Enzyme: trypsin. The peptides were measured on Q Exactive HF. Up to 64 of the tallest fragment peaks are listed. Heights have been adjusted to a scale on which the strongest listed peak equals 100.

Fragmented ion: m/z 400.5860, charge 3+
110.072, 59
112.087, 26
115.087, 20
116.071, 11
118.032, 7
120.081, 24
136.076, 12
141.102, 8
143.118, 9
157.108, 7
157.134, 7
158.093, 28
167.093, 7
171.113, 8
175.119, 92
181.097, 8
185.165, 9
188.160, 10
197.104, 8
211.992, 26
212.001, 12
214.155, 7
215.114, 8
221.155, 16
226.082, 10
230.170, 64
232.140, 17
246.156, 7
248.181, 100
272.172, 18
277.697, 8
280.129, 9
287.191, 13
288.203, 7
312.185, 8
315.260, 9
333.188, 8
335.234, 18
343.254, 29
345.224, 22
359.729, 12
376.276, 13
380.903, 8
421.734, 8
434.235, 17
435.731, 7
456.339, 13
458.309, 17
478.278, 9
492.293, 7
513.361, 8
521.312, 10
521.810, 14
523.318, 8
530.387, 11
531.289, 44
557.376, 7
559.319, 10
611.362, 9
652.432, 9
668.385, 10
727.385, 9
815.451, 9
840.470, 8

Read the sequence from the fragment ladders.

Precursor m/z 400.5860, charge 3+, neutral mass 1198.736 Da.

y ladder from the C-terminus, baseline water + proton = 19.018:
y1 175.119: +156.101 = R
y2 232.140: +57.021 = G
y3 333.188: +101.048 = T
y4 434.235: +101.047 = T
y5 531.289: +97.054 = P
From the final y ion to the whole peptide (MH+): 668.45 = an open gap

b series from the N-terminal end, starting value H+ (1.007):
b1 343.254: +342.247 = L/I with the terminal +229.16
b2 456.339: +113.085 = L/I
b3 513.361: +57.022 = G

b 513.361 plus y 531.289 differs from the neutral mass plus two protons by 156.10 = R

It matches (+229.16)-LLGRPTTGR, which is 1198.735 Da by calculation. These steps cannot tell L from I.

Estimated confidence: 99%
Peak annotations: imm R-NH3 (112.087), y1-H2O (157.108), y1-NH3 (158.093), y1 (175.119), y2-NH3 (215.114), whole tag (230.170), y2 (232.140), a1 (315.260), y3 (333.188), b4++ (335.234), b1 (343.254), y4 (434.235), b2 (456.339), b3 (513.361), y5 (531.289), b4-NH3 (652.432), y7-NH3 (727.385), y8-NH3 (840.470)